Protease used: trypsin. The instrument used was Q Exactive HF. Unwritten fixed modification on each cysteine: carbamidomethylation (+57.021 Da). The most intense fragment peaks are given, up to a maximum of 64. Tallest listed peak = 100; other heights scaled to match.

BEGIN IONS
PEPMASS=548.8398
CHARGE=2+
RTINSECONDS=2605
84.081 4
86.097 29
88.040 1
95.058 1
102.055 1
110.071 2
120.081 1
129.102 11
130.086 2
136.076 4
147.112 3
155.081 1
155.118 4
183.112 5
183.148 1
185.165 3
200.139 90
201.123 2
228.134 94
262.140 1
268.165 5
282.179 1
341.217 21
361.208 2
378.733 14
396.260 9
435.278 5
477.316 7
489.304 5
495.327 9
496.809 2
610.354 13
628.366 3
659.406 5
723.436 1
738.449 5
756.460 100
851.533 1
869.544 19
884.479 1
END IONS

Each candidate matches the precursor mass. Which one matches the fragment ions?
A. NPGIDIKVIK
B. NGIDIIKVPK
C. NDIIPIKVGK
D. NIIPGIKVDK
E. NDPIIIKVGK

The peptide is NIIPGIKVDK (D). Match counts for b and y ions: 1 for A, 1 for B, 1 for C, 11 for D and 1 for E.

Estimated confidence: 99%
Explained peaks: 756.46 (y7) | 228.13 (b2) | 200.14 (a2) | 86.10 (immonium L/I) | 341.22 (b3) | 869.54 (y8) | 378.73 (y7²⁺) | 610.35 (int(PGIKVD)) | 129.10 (y1-H2O) | 396.26 (int(PGIK)) | 495.33 (int(PGIKV)) | 268.17 (int(IPG)) | 435.28 (y8²⁺) | 738.45 (y7-H2O) | 489.30 (y4) | 659.41 (y6) | 84.08 (immonium K-NH3) | 147.11 (y1) | 361.21 (y3) | 130.09 (y1-NH3) | 262.14 (y2) | 155.08 (int(PG)) | 851.53 (y8-H2O) | 88.04 (immonium D)